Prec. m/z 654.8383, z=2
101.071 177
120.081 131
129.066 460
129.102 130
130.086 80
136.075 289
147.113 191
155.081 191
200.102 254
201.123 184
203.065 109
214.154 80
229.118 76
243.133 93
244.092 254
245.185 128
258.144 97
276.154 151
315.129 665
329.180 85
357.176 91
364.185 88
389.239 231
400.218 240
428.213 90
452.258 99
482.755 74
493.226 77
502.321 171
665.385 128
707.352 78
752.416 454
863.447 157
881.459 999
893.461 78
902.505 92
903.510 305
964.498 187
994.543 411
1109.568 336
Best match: AGADIESYLLEK [99%]
Mods: none
Calculated mass: 1307.6609 Da
Error: +0.9 ppm
Source protein: Myosin heavy chain, striated muscle-like isoform X1 (LOC116299520, A0A6P8IE54)
Position in protein: 255-266
Fragment assignments:
101.071 177 a2
120.081 131 unassigned
129.066 460 b2
129.102 130 y1-H2O
130.086 80 y1-NH3
136.075 289 imm(Y)
147.113 191 y1
155.081 191 unassigned
200.102 254 b3
201.123 184 internal-DI-CO
203.065 109 unassigned
214.154 80 unassigned
229.118 76 internal-DI
243.133 93 internal-IE
244.092 254 internal-GAD
245.185 128 unassigned
258.144 97 y2-H2O
276.154 151 y2
315.129 665 b4
329.180 85 unassigned
357.176 91 internal-GADI
364.185 88 internal-SYL
389.239 231 y3
400.218 240 a5
428.213 90 b5
452.258 99 unassigned
482.755 74 unassigned
493.226 77 internal-IESY
502.321 171 y4
665.385 128 y5
707.352 78 unassigned
752.416 454 y6
863.447 157 y7-H2O
881.459 999 y7
893.461 78 unassigned
902.505 92 unassigned
903.510 305 unassigned
964.498 187 unassigned
994.543 411 y8
1109.568 336 y9

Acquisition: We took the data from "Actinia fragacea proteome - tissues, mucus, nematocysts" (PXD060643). Organism of origin: Actinia fragacea. Conditions of this sample: material: nematocysts; extract: SDT buffer protein extract, trypsin digest. The proteins had been digested by trypsin. Tandem mass spectra were obtained on Q Exactive HF.